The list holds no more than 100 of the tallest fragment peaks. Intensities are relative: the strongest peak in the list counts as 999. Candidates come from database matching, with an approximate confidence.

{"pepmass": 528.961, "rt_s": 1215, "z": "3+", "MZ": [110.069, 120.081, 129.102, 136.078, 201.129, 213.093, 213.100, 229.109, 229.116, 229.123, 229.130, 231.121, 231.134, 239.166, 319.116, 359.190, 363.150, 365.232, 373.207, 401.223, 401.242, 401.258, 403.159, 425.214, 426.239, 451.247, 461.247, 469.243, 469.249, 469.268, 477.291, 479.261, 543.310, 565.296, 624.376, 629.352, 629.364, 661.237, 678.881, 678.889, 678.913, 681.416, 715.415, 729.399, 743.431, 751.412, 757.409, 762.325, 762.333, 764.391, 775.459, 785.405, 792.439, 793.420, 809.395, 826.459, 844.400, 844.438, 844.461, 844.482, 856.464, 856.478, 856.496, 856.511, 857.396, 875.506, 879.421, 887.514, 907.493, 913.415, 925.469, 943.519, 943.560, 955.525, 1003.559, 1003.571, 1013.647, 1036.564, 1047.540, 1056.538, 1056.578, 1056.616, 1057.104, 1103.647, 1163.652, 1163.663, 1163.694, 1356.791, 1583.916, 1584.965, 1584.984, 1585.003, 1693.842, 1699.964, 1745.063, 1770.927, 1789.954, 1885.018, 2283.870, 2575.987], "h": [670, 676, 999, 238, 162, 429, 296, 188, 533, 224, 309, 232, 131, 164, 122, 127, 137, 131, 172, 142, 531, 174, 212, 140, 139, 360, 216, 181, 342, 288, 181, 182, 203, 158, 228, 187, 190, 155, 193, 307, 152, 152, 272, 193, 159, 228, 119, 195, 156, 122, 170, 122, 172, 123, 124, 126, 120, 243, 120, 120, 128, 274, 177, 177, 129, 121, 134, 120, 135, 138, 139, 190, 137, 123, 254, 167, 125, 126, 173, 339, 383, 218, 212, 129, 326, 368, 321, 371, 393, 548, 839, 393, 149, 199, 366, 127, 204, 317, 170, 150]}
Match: VEVKSVVDFIQKHG (confident)
Monoisotopic mass: 1583.8671 Da; Intensity explained: 26%; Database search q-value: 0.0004; From protein: Carboxypeptidase A4 (CPA4, Q9UI42); Location: 286-299; Measured neutral mass: 1583.861 Da; Order not shown by the fragments: Q11-K12, H13-G14
Peak identities: 213.100 (y2), 469.249 (y4), 729.399 (y6), 844.438 (y7), 943.519 (y8), 565.296 (y10^2), 629.352 (y11^2), 1356.791 (y12), 678.889 (y12^2), 743.431 (y13^2), 229.116 (b2), 543.310 (b5), 856.478 (b8), 1003.559 (b9), 451.247 (y4-H2O), 925.469 (y8-H2O), 624.376 (b6-H2O), 201.129 (a2), 461.247 (int(VVDF)), 110.069 (H immonium), 120.081 (F immonium)

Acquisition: Organism(s): Homo sapiens. Experimental condition: run type: fraction series; strain: IHW09060; material: HLA-homozygous B lymphoblastoid cells; medium: RPMI with 15% fetal bovine serum and sodium pyruvate; extract: HLA-DQ-bound peptides (SPVL3 antibody affinity eluate); fraction: RP-HPLC fraction 23. Protease treatment was omitted before the peptides were measured. The peptides were measured on TripleTOF 5600.